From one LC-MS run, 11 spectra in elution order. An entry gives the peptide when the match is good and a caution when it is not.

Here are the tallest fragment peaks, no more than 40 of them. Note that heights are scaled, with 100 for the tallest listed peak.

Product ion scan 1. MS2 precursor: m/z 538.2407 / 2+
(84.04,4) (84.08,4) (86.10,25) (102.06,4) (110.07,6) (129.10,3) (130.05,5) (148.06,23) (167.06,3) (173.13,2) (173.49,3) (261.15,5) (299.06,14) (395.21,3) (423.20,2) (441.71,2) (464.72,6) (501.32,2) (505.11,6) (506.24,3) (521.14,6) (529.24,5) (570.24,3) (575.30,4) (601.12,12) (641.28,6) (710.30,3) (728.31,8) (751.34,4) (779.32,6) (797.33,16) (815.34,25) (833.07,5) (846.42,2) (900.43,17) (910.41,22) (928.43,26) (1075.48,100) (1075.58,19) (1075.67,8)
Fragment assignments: imm. E-H2O 84.04, imm. L/I 86.10, imm. E 102.06, imm. H 110.07, y1-H2O 130.05, y1 148.06, y2 261.15, a4 395.21, b4 423.20, b9^2 464.72, b5-CH4SO 506.24, precursor-H2O^2 529.24, b5 570.24, b6 641.28, b7-H2O 710.30, b7 728.31, b8-CH4SO 751.34, b8-H2O 797.33, b8 815.34, a9 900.43, b9-H2O 910.41, b9 928.43, precursor 1075.48
Call: GLDHM(ox)ASSIE [98%]
PTMs: oxidation on M5
Formula: C43H70N12O18S
Protein: Heterogeneous nuclear ribonucleoprotein M (HNRNPM, P52272)
Species: Homo sapiens
Stretches of unproven order: G1-H4

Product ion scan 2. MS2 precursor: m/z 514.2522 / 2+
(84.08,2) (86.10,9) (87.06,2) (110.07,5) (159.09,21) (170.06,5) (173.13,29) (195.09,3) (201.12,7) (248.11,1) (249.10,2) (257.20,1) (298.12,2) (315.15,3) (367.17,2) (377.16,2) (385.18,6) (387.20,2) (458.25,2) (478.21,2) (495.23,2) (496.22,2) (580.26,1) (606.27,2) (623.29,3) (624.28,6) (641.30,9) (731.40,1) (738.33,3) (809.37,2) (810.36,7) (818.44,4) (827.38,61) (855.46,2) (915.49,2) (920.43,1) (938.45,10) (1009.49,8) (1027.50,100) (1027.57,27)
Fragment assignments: none
Call: no confident match

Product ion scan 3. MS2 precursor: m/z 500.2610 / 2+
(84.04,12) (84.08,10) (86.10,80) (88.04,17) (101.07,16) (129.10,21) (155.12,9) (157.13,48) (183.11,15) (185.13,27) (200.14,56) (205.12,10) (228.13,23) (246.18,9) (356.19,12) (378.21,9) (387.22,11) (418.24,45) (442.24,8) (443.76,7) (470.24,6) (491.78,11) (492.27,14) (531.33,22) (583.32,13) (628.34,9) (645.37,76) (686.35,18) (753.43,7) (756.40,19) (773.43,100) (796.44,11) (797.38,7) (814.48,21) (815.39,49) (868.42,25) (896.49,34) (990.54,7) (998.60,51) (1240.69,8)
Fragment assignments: imm. E-H2O 84.04, imm. L/I 86.10, imm. D 88.04, a2 157.13, b2 185.13, y6 686.35, y7-H2O 797.38, y7 815.39, b8 868.42
Call: ALEGRDPEL [75%]
Probable co-eluting peptide: NLQNIGRSV, charge 2, m/z 500.78; its peaks: y2 205.12, b2 228.13, b3 356.19, y4 418.24, b4 470.24, y5 531.33, b5 583.32, y6 645.37, y7 773.43, b7 796.44

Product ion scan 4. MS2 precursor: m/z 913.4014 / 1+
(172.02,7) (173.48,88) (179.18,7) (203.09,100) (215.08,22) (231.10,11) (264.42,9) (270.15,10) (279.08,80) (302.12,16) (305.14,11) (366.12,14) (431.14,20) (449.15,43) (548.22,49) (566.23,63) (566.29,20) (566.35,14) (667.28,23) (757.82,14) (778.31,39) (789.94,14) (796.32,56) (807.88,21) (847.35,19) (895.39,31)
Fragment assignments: b2-CH4SO 215.08, TE internal 231.10, b2 279.08, b3-CH4SO 302.12, b3 366.12, b4-H2O 449.15, b5-H2O 548.22, b5 566.23, b6 667.28, b7-H2O 778.31, b7 796.32, precursor-H2O 895.39
Call: MM(ox)STVTEV [55%]; or M(ox)MSTVTEV [40%]
Protein: Proteasome adapter and scaffold protein ECM29 (ECPAS, Q5VYK3)
Species: Homo sapiens

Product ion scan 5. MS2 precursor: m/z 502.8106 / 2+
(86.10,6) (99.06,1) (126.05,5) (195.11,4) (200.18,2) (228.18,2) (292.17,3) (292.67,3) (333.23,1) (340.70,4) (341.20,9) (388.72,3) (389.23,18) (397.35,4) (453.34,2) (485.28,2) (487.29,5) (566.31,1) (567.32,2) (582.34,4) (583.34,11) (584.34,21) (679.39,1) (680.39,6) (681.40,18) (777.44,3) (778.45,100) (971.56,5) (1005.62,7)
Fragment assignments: none
Call: no confident match

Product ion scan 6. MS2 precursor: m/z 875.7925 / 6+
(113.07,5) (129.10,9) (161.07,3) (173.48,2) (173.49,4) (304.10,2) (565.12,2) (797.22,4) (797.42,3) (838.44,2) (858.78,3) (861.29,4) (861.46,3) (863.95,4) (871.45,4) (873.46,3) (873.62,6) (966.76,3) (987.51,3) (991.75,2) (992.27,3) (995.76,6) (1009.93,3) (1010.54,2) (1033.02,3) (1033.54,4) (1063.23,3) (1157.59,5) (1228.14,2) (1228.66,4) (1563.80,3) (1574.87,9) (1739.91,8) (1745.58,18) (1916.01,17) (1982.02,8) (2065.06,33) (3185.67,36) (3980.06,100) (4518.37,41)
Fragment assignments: none
Call: no reliable match

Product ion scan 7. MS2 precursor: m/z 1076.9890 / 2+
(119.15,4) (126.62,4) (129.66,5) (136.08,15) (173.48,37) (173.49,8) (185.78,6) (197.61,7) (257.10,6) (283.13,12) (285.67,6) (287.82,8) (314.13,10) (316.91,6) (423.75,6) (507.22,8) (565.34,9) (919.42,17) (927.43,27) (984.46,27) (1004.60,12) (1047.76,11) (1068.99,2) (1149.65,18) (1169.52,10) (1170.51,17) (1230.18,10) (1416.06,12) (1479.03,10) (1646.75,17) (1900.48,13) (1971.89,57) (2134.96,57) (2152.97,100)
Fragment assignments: imm. Y 136.08, y2 283.13, PTD internal 314.13, b5 507.22, b9 919.42, y9 984.46, b11 1169.52, y15 1646.75, b19 1971.89, precursor 2152.97
Call: GTYGQPTDVSYTQAQTTATY [90%]
PTMs: none
Formula: C93H137N23O36
Protein: RNA-binding protein EWS (EWSR1, Q01844)
Species: Homo sapiens
Stretches of unproven order: G1-Q5, P6-V9, S10-Y11, T12-A18

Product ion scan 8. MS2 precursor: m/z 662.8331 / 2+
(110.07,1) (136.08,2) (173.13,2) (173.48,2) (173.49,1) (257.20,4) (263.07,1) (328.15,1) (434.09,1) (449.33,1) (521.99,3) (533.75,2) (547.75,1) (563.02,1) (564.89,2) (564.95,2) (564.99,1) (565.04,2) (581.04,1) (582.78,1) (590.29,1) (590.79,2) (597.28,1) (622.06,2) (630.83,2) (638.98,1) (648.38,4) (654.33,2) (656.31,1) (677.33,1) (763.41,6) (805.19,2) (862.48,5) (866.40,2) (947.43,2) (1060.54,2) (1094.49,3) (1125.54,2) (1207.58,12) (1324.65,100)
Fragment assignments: a2 173.13, b9^2 547.75, precursor-CH4SO^2 630.83, y5 648.38, y6 763.41, y7 862.48, b8 947.43, y9-CH4SO 1060.54, b9 1094.49, b10 1207.58, precursor 1324.65
Call: VTDM(ox)VDNRFLV [98%]
PTMs: oxidation on M4
Formula: C57H93N15O19S
Protein: Lethal(3)malignant brain tumor-like protein 3 (L3MBTL3, Q96JM7)
Species: Homo sapiens
Stretches of unproven order: V1-M4, N7-R8

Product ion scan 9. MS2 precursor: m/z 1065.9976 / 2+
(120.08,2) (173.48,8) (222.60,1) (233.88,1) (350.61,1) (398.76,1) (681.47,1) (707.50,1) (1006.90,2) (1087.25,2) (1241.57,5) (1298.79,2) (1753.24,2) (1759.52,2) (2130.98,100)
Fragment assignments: none
Call: unknown

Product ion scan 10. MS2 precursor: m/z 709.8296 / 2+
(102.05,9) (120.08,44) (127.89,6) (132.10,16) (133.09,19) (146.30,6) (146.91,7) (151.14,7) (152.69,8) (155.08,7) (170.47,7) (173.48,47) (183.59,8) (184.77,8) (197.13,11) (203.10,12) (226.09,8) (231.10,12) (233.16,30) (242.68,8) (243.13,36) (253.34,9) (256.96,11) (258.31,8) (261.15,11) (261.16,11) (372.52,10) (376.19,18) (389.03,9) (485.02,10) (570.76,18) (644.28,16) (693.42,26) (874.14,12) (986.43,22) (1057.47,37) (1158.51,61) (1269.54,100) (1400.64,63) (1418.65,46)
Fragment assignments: imm. E 102.05, imm. F 120.08, y1 132.10, TE-CO internal 203.10, TE internal 231.10, a2 233.16, y2-H2O 243.13, y2 261.15, b2 261.16, b3 376.19, b8 986.43, b9 1057.47, b10 1158.51, b11-H2O 1269.54, precursor 1418.65
Call: FLDFSTM(ox)QATEL [95%]
PTMs: oxidation on M7
Formula: C63H95N13O22S
Protein: Protein PRRC2A (PRRC2A, P48634)
Species: Homo sapiens
Stretches of unproven order: F1-L2, F4-Q8

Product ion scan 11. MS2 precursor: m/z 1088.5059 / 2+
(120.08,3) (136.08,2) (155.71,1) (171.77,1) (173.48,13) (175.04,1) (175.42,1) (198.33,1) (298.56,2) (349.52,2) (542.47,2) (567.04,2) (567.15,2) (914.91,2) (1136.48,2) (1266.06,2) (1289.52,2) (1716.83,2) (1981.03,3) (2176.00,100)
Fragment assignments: none
Call: no reliable match

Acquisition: The sample comes from Homo sapiens. Recorded for this sample: run type: fraction series; strain: SK-N-MC expressing HLA-A*02:01; material: cells; health: Ewing sarcoma; treatment: untreated; extract: HLA class I peptides (bb7.2 immunoprecipitation); fraction: 5. No enzymatic digestion preceded the measurement of these peptides. Instrument: Orbitrap Fusion.